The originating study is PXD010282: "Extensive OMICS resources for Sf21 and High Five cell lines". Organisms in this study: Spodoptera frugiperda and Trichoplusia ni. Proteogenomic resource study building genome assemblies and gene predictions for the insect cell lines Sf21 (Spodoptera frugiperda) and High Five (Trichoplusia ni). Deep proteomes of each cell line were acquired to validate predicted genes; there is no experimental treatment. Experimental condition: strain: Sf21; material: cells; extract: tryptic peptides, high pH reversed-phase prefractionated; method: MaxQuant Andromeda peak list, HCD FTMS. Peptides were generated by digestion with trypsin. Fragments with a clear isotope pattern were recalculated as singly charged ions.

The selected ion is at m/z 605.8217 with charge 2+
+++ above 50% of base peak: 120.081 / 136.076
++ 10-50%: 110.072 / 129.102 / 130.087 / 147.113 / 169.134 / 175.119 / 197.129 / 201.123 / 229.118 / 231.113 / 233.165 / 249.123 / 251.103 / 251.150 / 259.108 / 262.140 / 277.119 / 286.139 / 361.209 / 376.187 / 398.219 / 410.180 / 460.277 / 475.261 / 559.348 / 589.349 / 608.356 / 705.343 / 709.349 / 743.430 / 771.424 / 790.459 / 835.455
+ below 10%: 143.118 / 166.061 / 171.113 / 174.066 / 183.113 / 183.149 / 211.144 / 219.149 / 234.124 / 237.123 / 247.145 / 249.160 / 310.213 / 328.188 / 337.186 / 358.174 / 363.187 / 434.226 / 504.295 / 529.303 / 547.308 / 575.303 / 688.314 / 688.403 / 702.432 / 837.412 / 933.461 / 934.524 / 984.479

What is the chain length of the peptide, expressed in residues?
Its length is 10 residues.

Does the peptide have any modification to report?
None to report.

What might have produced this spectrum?
EFVFEVVVDK
Probability: 0.99

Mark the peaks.
120.081 → imm. F
129.102 → y1-H2O
130.087 → y1-NH3
147.113 → y1
249.123 → a2
259.108 → b2-H2O
262.140 → y2
277.119 → b2
328.188 → internal EVV
358.174 → b3-H2O
361.209 → y3
376.187 → b3
460.277 → y4
559.348 → y5
835.455 → y7
934.524 → y8